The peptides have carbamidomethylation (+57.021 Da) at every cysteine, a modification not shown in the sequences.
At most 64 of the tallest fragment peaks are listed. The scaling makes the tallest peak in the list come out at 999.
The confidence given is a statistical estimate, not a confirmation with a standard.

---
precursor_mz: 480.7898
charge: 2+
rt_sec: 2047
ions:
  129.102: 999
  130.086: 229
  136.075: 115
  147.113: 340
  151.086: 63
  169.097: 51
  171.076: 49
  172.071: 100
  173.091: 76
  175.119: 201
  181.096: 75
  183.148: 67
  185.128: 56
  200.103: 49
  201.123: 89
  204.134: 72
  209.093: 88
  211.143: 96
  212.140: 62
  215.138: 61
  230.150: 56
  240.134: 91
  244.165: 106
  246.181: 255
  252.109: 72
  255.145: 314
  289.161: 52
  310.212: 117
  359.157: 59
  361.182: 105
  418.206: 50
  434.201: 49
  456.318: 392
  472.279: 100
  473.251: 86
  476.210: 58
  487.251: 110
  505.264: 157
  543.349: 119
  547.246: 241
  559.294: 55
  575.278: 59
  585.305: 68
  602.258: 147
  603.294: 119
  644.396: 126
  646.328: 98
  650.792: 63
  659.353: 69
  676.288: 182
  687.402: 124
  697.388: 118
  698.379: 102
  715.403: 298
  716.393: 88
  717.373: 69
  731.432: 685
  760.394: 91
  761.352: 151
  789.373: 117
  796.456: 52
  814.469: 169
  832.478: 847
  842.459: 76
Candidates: {"KTSTSPIVK": "very strong"}
Molecular formula: C42H77N11O14
Explained intensity: 59%
Precursor neutral mass: 959.565 Da
Assigned peaks: y1-H2O = 129.102, y1-NH3 = 130.086, y1 = 147.113, int(PI-CO) = 183.148, int(PI) = 211.143, b2-H2O = 212.140, b2 = 230.150, y2 = 246.181, int(PIV) = 310.212, y4 = 456.318, precursor-NH3^2+ = 472.279, b5-H2O = 487.251, b5 = 505.264, y5 = 543.349, y6 = 644.396, a7 = 687.402, b7-H2O = 697.388, b7-NH3 = 698.379, b7 = 715.403, y7 = 731.432, b8-H2O = 796.456, b8 = 814.469, y8 = 832.478

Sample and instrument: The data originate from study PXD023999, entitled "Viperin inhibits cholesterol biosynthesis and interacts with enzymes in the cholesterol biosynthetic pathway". The sample analysed here came from Homo sapiens. Conditions of this sample: strain: HEK293T; material: cells; genotype: 3x-FLAG empty vector; treatment: anti-FLAG pull-down; extract: anti-FLAG immunoprecipitation. Peptides were produced with trypsin as the protease. The instrument was Orbitrap Fusion, and the fragmentation method was HCD.